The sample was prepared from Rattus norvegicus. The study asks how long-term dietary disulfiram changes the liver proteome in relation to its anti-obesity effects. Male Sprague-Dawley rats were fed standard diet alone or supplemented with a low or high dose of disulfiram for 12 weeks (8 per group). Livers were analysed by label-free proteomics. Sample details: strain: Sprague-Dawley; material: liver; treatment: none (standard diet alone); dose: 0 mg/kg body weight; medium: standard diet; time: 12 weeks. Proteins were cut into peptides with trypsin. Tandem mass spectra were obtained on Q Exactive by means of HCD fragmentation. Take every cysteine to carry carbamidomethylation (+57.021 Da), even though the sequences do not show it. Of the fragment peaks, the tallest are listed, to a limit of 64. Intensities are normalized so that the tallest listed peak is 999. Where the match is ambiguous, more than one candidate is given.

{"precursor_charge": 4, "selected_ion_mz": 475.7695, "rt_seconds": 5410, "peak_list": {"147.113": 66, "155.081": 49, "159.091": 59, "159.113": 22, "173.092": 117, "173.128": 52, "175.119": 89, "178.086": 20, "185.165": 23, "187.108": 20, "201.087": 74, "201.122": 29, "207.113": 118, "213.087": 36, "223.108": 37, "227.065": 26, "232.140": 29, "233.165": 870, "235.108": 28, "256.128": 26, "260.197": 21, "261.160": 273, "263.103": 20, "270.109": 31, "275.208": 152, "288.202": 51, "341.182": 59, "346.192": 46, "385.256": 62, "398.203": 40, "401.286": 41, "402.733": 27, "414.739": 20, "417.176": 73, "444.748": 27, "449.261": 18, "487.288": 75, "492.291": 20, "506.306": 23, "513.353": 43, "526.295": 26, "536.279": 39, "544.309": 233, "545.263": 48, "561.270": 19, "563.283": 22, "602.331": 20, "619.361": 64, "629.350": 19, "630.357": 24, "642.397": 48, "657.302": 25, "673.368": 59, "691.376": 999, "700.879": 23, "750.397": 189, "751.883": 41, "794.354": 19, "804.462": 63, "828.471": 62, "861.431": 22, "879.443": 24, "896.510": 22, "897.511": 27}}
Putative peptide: LSSVLKDETVWEKPLR
Match confidence: very likely, 90%
Mods: none
Elemental formula: C86H142N22O26
Calculated monoisotopic mass: 1899.0466 Da
Precursor error: +1.2 ppm
Explained intensity: 11%
Backbone bonds with an ion: 8 of 15
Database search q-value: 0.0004
Precursor neutral mass: 1899.049 Da
Termini: one end was not made by the enzyme
Residues whose order the peaks leave open: L1-S2, S3-L5, K6-V10
Fragment matches:
- immonium W, 159.091
- a2, 173.128
- y1, 175.119
- b2, 201.122
- y2, 288.202
- y3, 385.256
- y6^2, 414.739
- y4, 513.353
- y5, 642.397
- y11^2, 700.879
- y6, 828.471